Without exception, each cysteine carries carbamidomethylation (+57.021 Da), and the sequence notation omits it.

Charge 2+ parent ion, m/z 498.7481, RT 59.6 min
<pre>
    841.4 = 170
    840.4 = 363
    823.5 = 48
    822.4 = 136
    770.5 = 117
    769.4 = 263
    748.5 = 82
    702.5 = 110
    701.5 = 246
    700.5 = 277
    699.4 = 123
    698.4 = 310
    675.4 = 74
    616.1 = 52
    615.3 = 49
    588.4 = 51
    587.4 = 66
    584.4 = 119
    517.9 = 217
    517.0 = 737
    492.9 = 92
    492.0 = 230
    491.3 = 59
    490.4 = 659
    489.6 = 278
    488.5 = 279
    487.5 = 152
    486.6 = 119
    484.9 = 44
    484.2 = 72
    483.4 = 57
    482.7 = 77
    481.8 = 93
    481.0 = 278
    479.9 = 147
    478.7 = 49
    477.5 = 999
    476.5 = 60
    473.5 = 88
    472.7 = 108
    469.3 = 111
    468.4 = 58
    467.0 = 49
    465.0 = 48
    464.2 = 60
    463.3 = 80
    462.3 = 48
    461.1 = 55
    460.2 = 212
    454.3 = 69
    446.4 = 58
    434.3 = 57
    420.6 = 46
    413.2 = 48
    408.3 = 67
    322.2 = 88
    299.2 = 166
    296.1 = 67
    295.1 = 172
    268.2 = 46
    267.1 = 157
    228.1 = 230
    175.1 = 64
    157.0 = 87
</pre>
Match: [Carbamyl]-LAANDFFR (confidence 0.90)
Formula: C45H65N13O13 | Calculated monoisotopic mass: 995.4825 Da | Mass error: -0.8 ppm | Explained intensity: 25% | Cleavages seen: 7 of 7 | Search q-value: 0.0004 | Protein match: Mitochondrial glutamate carrier 1 (Slc25a22, Q9D6M3) | Residues: 84-91 | Organism: Mus musculus | Order taken from the database: none
Matched peaks: y(1) (175.1), b(2) (228.1), b(3) (299.2), y(2) (322.2), b(4) (413.2), y(3) (469.3), y(4) (584.4), b(6) (675.4), y(5) (698.4), y(5) isotope (699.4), y(6) (769.4), y(6) isotope (770.5), b(7) (822.4), b(7) isotope (823.5), y(7) (840.4), y(7) isotope (841.4)

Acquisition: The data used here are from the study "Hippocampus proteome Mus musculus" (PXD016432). Sample species: Mus musculus. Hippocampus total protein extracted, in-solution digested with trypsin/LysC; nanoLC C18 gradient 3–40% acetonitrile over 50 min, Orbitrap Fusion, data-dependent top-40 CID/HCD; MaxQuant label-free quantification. The enzyme used for digestion was trypsin. Peptides were fragmented with CID and the spectra were recorded on Orbitrap Fusion ETD. Fragment m/z values are accurate only to about 0.5.